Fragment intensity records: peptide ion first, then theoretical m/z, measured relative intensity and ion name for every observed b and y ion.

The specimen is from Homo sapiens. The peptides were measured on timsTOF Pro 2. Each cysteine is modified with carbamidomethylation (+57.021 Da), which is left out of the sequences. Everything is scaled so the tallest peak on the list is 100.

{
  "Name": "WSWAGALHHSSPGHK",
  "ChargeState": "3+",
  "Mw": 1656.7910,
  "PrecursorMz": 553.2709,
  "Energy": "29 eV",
  "mz_array": [599.807,564.289,612.310,1127.570,284.172,736.363,692.847,438.246,749.369,999.512,443.718],
  "intensity_array": [100,88,76,76,74,72,67,65,53,41,27],
  "annotation": ["y12++","y11++","y6+","y11+","y2+","y14++","y13++","y4+","y7+","y9+","y8++"]
}

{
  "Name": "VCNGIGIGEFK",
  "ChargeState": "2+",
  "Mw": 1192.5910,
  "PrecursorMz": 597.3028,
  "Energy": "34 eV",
  "mz_array": [650.351,480.245,934.499,294.181,820.456,593.329,423.224,714.360,431.171,900.424,260.106,1094.530,763.435,601.276],
  "intensity_array": [100,93,84,61,53,47,46,46,42,41,32,31,30,28],
  "annotation": ["y6+","y4+","y9+","y2+","y8+","y5+","y3+","b7+","b4+","b9+","b2+","y10+","y7+","b6+"]
}

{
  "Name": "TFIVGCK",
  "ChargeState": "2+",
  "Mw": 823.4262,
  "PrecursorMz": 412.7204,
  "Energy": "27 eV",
  "mz_array": [364.165,576.317,307.143,463.233,723.386],
  "intensity_array": [100,81,48,41,28],
  "annotation": ["y3+","y5+","y2+","y4+","y6+"]
}

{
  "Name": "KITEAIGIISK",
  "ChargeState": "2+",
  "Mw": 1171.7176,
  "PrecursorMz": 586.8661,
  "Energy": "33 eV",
  "mz_array": [931.546,347.229,630.419,543.314,826.503,713.419,830.498,701.456,656.398,517.334,939.587,460.313,1044.630],
  "intensity_array": [100,95,73,67,62,54,50,45,43,41,37,24,21],
  "annotation": ["y9+","y3+","y6+","b5+","b8+","b7+","y8+","y7+","b6+","y5+","b9+","y4+","y10+"]
}

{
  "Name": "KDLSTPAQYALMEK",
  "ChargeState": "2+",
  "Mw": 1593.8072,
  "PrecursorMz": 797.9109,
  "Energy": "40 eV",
  "mz_array": [357.213,754.380,841.441,545.293,444.245,1004.505,1351.693,591.317,520.280,1050.529,1238.609],
  "intensity_array": [100,86,82,79,70,54,54,52,51,46,33],
  "annotation": ["b3+","y6+","b8+","b5+","b4+","b9+","y12+","y5+","y4+","y9+","y11+"]
}